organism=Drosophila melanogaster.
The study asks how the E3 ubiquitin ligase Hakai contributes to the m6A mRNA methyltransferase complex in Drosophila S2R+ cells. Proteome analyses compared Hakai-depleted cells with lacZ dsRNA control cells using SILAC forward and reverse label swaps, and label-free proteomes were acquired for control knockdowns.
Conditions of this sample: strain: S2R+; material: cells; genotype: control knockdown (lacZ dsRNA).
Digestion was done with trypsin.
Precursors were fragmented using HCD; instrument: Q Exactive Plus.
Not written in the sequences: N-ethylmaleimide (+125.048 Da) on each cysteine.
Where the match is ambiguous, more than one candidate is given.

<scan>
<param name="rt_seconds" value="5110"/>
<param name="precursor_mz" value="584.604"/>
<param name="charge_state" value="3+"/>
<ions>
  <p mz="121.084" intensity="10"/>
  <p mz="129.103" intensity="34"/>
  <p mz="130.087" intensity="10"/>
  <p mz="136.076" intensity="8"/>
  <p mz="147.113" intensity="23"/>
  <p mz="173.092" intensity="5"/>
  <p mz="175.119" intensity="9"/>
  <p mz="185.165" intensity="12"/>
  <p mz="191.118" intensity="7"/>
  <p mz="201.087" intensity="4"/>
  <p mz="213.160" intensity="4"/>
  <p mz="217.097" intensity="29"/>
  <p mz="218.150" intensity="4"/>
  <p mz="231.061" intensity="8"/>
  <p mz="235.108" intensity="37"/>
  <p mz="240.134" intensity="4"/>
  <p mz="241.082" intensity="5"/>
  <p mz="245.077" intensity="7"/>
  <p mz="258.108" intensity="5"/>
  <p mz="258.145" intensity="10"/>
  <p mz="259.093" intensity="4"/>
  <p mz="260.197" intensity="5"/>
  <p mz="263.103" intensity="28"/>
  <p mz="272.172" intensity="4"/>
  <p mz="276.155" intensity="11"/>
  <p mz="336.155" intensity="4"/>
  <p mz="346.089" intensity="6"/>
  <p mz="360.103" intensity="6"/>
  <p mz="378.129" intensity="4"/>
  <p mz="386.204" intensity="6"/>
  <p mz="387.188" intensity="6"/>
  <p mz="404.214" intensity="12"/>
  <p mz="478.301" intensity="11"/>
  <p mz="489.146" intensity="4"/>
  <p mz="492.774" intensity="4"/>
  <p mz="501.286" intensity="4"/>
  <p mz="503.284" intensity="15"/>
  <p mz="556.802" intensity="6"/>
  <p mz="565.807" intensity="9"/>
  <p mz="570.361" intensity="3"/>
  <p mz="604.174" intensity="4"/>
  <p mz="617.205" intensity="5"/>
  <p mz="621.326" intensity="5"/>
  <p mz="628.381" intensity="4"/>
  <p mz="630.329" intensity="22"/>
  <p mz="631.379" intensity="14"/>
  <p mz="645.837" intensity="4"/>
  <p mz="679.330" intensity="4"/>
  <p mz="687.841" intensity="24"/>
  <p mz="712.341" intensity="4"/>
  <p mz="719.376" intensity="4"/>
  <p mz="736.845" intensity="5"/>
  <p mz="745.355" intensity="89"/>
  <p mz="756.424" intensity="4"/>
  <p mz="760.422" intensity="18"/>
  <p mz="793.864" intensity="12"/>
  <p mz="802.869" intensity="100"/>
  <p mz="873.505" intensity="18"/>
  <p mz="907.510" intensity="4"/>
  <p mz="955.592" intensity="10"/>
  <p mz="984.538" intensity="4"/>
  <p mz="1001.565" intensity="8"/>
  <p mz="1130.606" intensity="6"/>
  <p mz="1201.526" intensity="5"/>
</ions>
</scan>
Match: FDDDEEQLEKVQEK (firm, 99%)
Modified residues: none
Theoretical neutral mass: 1750.7897 Da
Explained intensity: 78%
Backbone bonds with an ion: 13 of 13
Organism: Drosophila melanogaster
Observed mass: 1750.790 Da
Labelled peaks: y1+ at 147.11, y2+ at 276.16, y3+ at 404.21, y4+ at 503.28, y5+ at 631.38, y6+ at 760.42, y7+ at 873.51, y8+ at 1001.57, y8++ at 501.29, y9+ at 1130.61, y9++ at 565.81, y10++ at 630.33, y11++ at 687.84, y12++ at 745.36, y13++ at 802.87, b2+ at 263.10, b3+ at 378.13, y1-H2O+ at 129.10, y1-NH3+ at 130.09, y2-H2O+ at 258.15, y3-H2O+ at 386.20, y3-NH3+ at 387.19, y8-NH3+ at 984.54, y8-NH3++ at 492.77, y9-H2O++ at 556.80, y10-H2O++ at 621.33, y11-NH3++ at 679.33, y12-NH3++ at 736.85, y13-H2O++ at 793.86, a2+ at 235.11, internal DD at 231.06, internal EE-H2O at 241.08, internal DE at 245.08, internal EQ at 258.11, internal EE at 259.09, internal DDD at 346.09, internal DDE at 360.10, internal DDEE at 489.15